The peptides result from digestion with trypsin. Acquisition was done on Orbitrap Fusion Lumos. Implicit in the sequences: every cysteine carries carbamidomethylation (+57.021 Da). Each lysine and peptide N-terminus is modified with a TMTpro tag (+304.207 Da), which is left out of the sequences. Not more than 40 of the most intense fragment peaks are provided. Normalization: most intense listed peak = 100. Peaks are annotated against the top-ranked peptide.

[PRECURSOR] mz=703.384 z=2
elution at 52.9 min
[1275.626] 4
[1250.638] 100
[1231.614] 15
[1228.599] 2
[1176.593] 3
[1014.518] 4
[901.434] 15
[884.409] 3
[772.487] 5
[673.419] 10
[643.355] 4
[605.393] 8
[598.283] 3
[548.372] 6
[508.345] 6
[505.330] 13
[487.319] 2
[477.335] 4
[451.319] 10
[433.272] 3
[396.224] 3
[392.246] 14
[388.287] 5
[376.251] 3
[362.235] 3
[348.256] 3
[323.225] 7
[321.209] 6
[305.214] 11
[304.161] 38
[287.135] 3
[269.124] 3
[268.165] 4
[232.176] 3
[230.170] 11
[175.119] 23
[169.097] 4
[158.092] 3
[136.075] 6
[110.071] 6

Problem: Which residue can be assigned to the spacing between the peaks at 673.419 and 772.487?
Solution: The residue mass of valine (V) is 99.068, which matches the gap of 99.068.

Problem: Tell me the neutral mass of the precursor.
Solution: The m/z less the proton mass (1.00728), all multiplied by 2, is 1404.753 Da.

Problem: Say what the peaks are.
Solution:
y1 +R 175.119
y2 +E 304.161
y8 901.434
y9 +L 1014.518
b1 +S 392.246
b2 +L 505.330
b4 +PA 673.419
b5 +V 772.487
y1-NH3 158.092
y2-NH3 287.135
y8-NH3 884.409
b2-H2O 487.319
a2 477.335
PAV internal 268.165
PAVQ internal 396.224
PAVQSD internal 598.283
whole tag 305.214

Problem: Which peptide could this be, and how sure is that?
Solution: SLPAVQSDER
ID confidence: confident, 99%